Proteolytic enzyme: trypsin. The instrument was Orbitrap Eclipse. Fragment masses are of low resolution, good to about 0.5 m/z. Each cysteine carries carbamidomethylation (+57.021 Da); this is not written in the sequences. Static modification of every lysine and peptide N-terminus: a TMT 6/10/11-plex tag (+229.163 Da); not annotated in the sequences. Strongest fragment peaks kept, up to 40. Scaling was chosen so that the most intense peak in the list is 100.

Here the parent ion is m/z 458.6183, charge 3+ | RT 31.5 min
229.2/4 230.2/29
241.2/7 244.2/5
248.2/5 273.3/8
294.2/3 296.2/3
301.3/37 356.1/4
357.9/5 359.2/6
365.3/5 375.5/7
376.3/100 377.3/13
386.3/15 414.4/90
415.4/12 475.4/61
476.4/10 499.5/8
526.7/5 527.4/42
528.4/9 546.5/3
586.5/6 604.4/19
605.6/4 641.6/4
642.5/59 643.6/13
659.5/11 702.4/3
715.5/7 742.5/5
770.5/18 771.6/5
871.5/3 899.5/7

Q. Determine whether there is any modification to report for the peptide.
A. None.

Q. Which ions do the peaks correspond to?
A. 376.3 = y1; 475.4 = y2; 604.4 = y3; 301.3 = b1; 414.4 = b2; 527.4 = b3; 642.5 = b4; 770.5 = b5; 899.5 = b6; 359.2 = y1-NH3; 586.5 = y3-H2O; 715.5 = y4-NH3; 357.9 = y4-H2O++; 273.3 = a1; 386.3 = a2; 499.5 = a3; 377.3 = y1 isotope; 415.4 = b2 isotope; 476.4 = y2 isotope; 528.4 = b3 isotope; 605.6 = y3 isotope; 643.6 = b4 isotope; 771.6 = b5 isotope

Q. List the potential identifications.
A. ALIDQEVK, 0.90; else QEVELGLK, 0.05
The fragments do not clearly separate these candidates.

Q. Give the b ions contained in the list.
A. b1, b2, b3, b4, b5 and b6.

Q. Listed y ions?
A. y1, y2 and y3.

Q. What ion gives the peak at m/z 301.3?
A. The ion at m/z 301.3 is b1, corresponding to the first residue (A), charge 1+.

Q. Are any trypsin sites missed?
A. No missed cleavages.